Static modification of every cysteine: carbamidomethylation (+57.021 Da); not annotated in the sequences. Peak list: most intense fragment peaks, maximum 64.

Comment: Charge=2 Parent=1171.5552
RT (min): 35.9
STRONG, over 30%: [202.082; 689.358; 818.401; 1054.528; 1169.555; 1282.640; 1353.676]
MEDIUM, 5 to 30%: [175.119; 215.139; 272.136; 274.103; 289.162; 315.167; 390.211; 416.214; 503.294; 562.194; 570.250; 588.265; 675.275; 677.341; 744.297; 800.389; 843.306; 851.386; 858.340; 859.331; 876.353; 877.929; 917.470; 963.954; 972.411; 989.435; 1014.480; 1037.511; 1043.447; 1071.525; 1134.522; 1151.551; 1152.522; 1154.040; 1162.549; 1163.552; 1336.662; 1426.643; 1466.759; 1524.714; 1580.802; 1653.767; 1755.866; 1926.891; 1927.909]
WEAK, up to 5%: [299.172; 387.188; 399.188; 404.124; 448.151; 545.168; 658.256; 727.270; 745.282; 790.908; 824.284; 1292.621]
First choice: unknown

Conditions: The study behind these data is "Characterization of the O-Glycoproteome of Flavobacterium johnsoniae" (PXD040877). Biological source: Flavobacterium johnsoniae UW101. Recorded for this sample: strain: UW101; extract: SDS-PAGE gel bands, trypsin digest. Digest: trypsin. Instrument = Orbitrap Fusion Lumos.